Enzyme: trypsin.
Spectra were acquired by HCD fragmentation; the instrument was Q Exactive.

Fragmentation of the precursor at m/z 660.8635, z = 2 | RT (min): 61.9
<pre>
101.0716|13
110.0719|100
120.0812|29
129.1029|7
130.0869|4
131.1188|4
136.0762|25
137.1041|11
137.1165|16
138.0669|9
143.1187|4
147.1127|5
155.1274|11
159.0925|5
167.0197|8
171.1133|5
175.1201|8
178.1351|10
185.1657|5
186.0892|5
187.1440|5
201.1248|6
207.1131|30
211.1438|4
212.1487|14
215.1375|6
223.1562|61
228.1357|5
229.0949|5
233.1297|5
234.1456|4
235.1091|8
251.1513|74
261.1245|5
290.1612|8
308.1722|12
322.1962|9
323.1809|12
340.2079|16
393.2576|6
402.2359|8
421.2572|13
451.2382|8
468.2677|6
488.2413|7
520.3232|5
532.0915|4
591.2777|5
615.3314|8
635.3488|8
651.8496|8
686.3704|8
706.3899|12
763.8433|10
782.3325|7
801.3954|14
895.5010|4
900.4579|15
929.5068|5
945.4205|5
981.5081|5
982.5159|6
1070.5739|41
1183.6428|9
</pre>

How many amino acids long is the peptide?
12 residues.

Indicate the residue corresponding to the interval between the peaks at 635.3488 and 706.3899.
With a residue mass of 71.0371, alanine (A) matches the gap of 71.0411.

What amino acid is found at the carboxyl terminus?
K = lysine.

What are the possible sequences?
- HLGIVDAFQQGK(+8.01): confident, 99%

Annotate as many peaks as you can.
101.0716: imm. Q; 110.0719: imm. H; 120.0812: imm. F; 137.1165: y(1)-H2O+; 143.1187: int(LG-CO); 155.1274: y(1)+; 171.1133: int(LG); 186.0892: int(QG); 212.1487: y(2)+; 223.1562: a(2)+; 251.1513: b(2)+; 290.1612: b(3)-H2O+; 308.1722: b(3)+; 322.1962: y(3)-H2O+; 323.1809: y(3)-NH3+; 340.2079: y(3)+; 421.2572: b(4)+; 451.2382: y(4)-NH3+; 468.2677: y(4)+; 520.3232: b(5)+; 615.3314: y(5)+; 635.3488: b(6)+; 651.8496: precursor-H2O++; 686.3704: y(6)+; 706.3899: b(7)+; 801.3954: y(7)+; 900.4579: y(8)+; 981.5081: b(9)+; 982.5159: b(9)+ isotope; 1070.5739: y(10)+; 1183.6428: y(11)+

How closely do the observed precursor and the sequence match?
With a calculated m/z of 660.8611, the error comes to +3.6 ppm.